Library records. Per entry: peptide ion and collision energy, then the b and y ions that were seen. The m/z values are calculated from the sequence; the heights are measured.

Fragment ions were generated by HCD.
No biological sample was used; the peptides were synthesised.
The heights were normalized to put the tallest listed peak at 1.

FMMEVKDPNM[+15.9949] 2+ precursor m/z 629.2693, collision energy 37
(166.053,0.27) = y1
(279.116,0.41) = b2
(280.096,0.22) = y2
(360.173,0.12) = y6++
(377.149,1.00) = y3
(410.157,0.06) = b3
(492.176,0.29) = y4
(620.271,0.32) = y5
(719.339,0.21) = y6
(766.363,0.02) = b6
(848.382,0.13) = y7
(881.390,0.05) = b7
(979.422,0.13) = y8

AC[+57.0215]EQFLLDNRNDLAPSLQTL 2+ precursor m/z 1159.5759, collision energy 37
(132.102,0.43) = y1
(232.075,0.86) = b2
(233.150,0.24) = y2
(361.118,0.42) = b3
(361.208,0.25) = y3
(474.292,0.03) = y4
(489.176,0.34) = b4
(636.245,0.41) = b5
(658.377,0.88) = y6
(729.414,0.12) = y7
(738.830,0.04) = b12++
(749.329,0.19) = b6
(862.413,0.10) = b7
(1227.669,0.10) = y11
(1247.584,0.12) = b10
(1341.712,0.32) = y12
(1361.627,0.03) = b11
(1456.739,0.24) = y13
(1476.654,1.00) = b12
(1569.823,0.19) = y14
(1589.738,0.21) = b13
(1660.775,0.38) = b14
(1682.907,0.09) = y15

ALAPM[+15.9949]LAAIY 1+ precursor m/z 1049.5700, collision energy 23
(500.254,0.18) = b5
(613.338,0.26) = b6
(684.375,0.52) = b7
(755.412,0.71) = b8
(794.412,0.58) = y7
(865.449,0.09) = y8
(868.496,1.00) = b9

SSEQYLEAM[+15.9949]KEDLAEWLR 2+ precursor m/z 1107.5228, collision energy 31
(175.071,0.11) = b2
(175.119,0.49) = y1
(288.203,0.21) = y2
(304.114,0.23) = b3
(432.173,0.78) = b4
(474.282,0.65) = y3
(595.236,0.74) = b5
(603.325,0.29) = y4
(674.362,0.40) = y5
(689.345,0.10) = y11++
(708.320,0.30) = b6
(714.303,0.03) = b12++
(753.867,0.14) = y12++
(787.446,1.00) = y6
(810.409,0.24) = y13++
(837.362,0.22) = b7
(891.940,0.30) = y14++
(902.473,0.58) = y7
(908.400,0.18) = b8
(955.969,0.15) = y15++
(1020.491,0.11) = y16++
(1031.516,0.83) = y8
(1055.435,0.05) = b9
(1064.007,0.04) = y17++
(1159.611,0.79) = y9
(1306.646,0.36) = y10
(1312.573,0.05) = b11
(1377.683,0.62) = y11
(1427.599,0.12) = b12
(1506.726,0.56) = y12
(1619.810,0.33) = y13
(1740.763,0.05) = b15
(1782.873,0.14) = y14

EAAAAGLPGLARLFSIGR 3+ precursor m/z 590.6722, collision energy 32
(175.119,0.02) = y1
(201.087,0.11) = b2
(232.140,0.01) = y2
(272.124,0.09) = b3
(343.161,0.04) = b4
(345.224,0.01) = y3
(414.198,0.01) = b5
(424.759,0.01) = y7++
(432.257,0.01) = y4
(460.277,0.01) = y8++
(471.220,0.01) = b6
(516.819,0.01) = y9++
(545.330,0.02) = y10++
(579.325,0.01) = y5
(593.856,0.67) = y11++
(650.398,0.10) = y12++
(678.909,1.00) = y13++
(692.409,0.01) = y6
(714.428,0.82) = y14++
(749.946,0.41) = y15++
(785.465,0.32) = y16++
(820.983,0.02) = y17++
(1186.705,0.01) = y11

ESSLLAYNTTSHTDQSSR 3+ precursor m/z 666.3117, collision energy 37
(175.119,0.24) = y1
(217.082,0.19) = b2
(262.151,0.13) = y2
(304.114,0.23) = b3
(349.183,0.16) = y3
(415.691,0.26) = y7++
(417.198,0.10) = b4
(459.207,0.18) = y8++
(477.242,0.93) = y4
(509.731,0.19) = y9++
(560.255,0.28) = y10++
(592.269,0.43) = y5
(617.276,0.39) = y11++
(693.316,0.88) = y6
(698.808,0.42) = y12++
(734.327,0.45) = y13++
(790.869,0.12) = y14++
(830.375,0.81) = y7
(847.411,0.07) = y15++
(917.407,1.00) = y8
(1018.455,0.74) = y9
(1119.503,0.50) = y10
(1233.545,0.34) = y11
(1396.609,0.13) = y12
(1467.646,0.06) = y13

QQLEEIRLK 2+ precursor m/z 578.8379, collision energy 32
(147.113,0.11) = y1
(257.124,0.29) = b2
(260.197,0.09) = y2
(329.716,0.01) = y5++
(370.208,0.07) = b3
(394.237,0.08) = y6++
(416.298,0.31) = y3
(449.243,0.04) = b7++
(450.779,0.23) = y7++
(499.251,0.01) = b4
(505.785,0.47) = b8++
(514.809,0.05) = y8++
(529.382,0.51) = y4
(628.294,0.01) = b5
(658.425,0.64) = y5
(787.467,0.82) = y6
(897.479,0.02) = b7
(900.551,1.00) = y7
(1028.610,0.07) = y8

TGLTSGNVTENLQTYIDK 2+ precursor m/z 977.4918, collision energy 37
(147.113,0.35) = y1
(159.076,0.46) = b2
(262.140,1.00) = y2
(272.160,0.63) = b3
(373.208,0.25) = b4
(375.224,0.57) = y3
(460.240,0.08) = b5
(517.262,0.03) = b6
(538.287,0.60) = y4
(631.305,0.07) = b7
(639.335,0.64) = y5
(730.373,0.08) = b8
(767.393,0.28) = y6
(880.477,0.17) = y7
(960.463,0.03) = b10
(994.520,0.22) = y8
(1123.563,0.12) = y9
(1224.611,0.33) = y10
(1323.679,0.06) = y11
(1437.722,0.03) = y12
(1494.743,0.05) = y13
(1581.776,0.04) = y14